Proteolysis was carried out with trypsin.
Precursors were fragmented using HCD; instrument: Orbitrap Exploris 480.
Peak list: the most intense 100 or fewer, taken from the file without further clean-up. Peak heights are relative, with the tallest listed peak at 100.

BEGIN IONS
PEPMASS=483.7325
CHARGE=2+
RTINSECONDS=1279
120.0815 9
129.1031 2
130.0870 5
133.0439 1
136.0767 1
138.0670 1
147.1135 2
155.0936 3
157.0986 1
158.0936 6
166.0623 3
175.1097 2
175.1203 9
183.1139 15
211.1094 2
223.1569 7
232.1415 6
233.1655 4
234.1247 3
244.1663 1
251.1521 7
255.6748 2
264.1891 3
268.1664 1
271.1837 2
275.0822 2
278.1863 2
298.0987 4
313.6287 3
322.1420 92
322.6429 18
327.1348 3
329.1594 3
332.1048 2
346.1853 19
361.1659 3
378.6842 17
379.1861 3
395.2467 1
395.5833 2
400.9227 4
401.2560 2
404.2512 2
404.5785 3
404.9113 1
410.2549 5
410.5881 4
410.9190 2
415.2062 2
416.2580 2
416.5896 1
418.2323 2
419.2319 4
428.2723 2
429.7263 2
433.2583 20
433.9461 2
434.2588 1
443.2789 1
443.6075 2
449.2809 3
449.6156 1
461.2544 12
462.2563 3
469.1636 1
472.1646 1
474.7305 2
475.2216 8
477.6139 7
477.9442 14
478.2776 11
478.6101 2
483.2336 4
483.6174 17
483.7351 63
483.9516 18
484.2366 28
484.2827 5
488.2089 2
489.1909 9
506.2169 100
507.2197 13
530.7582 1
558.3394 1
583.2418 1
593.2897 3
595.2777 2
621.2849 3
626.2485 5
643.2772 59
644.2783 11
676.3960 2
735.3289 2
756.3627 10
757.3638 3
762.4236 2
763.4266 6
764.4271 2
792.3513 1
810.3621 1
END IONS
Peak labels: 133.0439 imm(C(cam)); 158.0936 y1-NH3+; 175.1203 y1+; 183.1139 a2+; 211.1094 b2+; 223.1569 int LH-CO; 232.1415 y2+; 251.1521 int LH; 275.0822 int C(cam)N; 298.0987 int HC(cam); 313.6287 y5-NH3++; 322.1420 y5++; 322.6429 y5++ 13C; 329.1594 y3-NH3+; 332.1048 int C(cam)NG; 346.1853 y3+; 378.6842 y6++; 379.1861 y6++ 13C; 433.2583 a4+; 434.2588 a4+ 13C; 461.2544 b4+; 462.2563 b4+ 13C; 469.1636 int HC(cam)NG; 474.7305 precursor-H2O++; 475.2216 precursor-NH3++; 483.7351 precursor++; 484.2366 precursor++ 13C; 488.2089 y4-H2O+; 489.1909 y4-NH3+; 506.2169 y4+; 507.2197 y4+ 13C; 593.2897 a5+; 621.2849 b5+; 626.2485 y5-NH3+; 643.2772 y5+; 644.2783 y5+ 13C; 735.3289 b6+; 756.3627 y6+; 757.3638 y6+ 13C; 792.3513 b7+
Possible identities: {"(pyro)-QVLHC(cam)NGR": "confident"}
PTMs: cyclisation to pyroglutamate on the N-terminus and carbamidomethylation on C5
Elemental formula: C39H63N15O12S
Share of listed intensity explained: 74%
Bond coverage: 6 of 7
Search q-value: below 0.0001
Precursor neutral mass: 965.450 Da
Order not fixed by the main ion series: Q1-V2